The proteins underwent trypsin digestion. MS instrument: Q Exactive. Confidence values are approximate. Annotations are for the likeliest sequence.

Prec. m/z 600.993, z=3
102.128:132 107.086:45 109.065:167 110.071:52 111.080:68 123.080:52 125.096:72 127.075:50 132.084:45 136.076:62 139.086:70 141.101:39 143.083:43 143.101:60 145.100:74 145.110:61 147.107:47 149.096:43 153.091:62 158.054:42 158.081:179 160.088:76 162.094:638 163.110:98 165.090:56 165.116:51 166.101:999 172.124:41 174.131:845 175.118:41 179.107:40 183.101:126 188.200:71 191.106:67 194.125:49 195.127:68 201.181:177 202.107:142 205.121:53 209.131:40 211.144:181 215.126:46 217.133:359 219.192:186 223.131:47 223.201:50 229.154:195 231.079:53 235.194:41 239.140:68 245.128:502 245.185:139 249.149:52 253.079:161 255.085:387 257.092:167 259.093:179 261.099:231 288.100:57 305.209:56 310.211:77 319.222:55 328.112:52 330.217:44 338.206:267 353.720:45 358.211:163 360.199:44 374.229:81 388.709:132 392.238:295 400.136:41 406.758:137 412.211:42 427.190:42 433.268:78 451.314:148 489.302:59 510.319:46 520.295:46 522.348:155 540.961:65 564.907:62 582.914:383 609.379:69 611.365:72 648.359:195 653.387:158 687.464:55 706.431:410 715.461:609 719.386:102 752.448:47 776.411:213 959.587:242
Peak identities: tag ion 305.21; y_4(2+) 353.72; b_2 433.27; y_1 451.31; b_3 520.30; y_3 609.38; b_4 648.36; y_4 706.43; b_5 719.39; b_6 776.41
Peptide call: [iTRAQ8plex]-GASQAGM[Oxidation]TAPGTK[iTRAQ8plex], probable, 90%
Calculated monoisotopic mass: 1799.9661 Da | Intensity explained: 10% | Bond coverage: 8 of 12 | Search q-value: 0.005 | Order not fixed by the main ion series: G1-A2, M7-A9, G11-T12